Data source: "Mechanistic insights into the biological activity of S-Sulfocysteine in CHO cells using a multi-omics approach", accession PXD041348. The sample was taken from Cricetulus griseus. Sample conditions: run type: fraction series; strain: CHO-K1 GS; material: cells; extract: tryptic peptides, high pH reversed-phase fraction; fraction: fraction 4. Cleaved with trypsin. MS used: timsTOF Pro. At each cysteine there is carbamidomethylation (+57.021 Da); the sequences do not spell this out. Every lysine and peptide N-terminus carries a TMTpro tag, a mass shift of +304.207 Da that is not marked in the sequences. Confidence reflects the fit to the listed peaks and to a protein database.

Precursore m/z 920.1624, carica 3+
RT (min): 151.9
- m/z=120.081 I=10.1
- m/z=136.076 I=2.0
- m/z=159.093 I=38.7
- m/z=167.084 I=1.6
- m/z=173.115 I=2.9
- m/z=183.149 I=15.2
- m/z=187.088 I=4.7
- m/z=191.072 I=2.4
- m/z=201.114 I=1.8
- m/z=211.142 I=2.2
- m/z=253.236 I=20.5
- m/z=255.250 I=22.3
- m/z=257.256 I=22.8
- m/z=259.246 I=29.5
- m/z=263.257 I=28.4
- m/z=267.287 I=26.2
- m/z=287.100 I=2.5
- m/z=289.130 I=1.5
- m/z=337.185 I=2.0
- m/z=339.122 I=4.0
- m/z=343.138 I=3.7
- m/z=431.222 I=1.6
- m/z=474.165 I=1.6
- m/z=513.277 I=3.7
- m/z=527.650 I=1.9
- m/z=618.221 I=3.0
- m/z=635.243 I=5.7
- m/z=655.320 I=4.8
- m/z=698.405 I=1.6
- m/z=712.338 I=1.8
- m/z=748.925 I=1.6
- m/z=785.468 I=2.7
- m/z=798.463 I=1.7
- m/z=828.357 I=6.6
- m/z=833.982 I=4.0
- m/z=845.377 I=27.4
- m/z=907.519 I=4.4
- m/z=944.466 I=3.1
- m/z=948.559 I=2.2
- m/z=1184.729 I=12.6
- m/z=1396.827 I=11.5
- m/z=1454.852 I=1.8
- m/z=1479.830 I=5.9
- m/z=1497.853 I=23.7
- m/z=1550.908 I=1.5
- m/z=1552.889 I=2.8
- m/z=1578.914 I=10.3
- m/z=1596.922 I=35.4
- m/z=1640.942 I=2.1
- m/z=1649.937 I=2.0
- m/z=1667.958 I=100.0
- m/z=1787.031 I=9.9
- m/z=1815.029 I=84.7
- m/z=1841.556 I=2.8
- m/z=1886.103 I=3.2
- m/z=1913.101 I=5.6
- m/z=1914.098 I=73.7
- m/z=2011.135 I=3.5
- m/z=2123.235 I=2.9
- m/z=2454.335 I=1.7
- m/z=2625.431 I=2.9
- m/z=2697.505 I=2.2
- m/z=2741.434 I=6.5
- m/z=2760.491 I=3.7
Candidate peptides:
1. KIGYNPDTVAFVPISGWNGD, 99%
Chemical formula: C115[13C]14H194N26[15N]4O36
Calculated monoisotopic mass: 2757.4623 Da
Error: +1.1 ppm
Intensity explained: 66%
Bond coverage: 9 of 19
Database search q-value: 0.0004
Termini: one end was not made by the enzyme
Annotation: [(120.081, "imm. F"), (136.076, "imm. Y"), (159.093, "imm. W"), (183.149, "int. PI-CO"), (211.142, "int. PI"), (287.100, "y3-H2O"), (474.165, "y4-NH3"), (618.221, "y6-NH3"), (635.243, "y6"), (655.320, "int. PISGWN"), (828.357, "y8-NH3"), (845.377, "y8"), (1184.729, "b5"), (1479.830, "b8-H2O"), (1497.853, "b8"), (1578.914, "b9-H2O"), (1596.922, "b9"), (1649.937, "b10-H2O"), (1667.958, "b10"), (1787.031, "a11"), (1815.029, "b11"), (1886.103, "a12"), (1914.098, "b12"), (2011.135, "b13"), (2625.431, "b19")]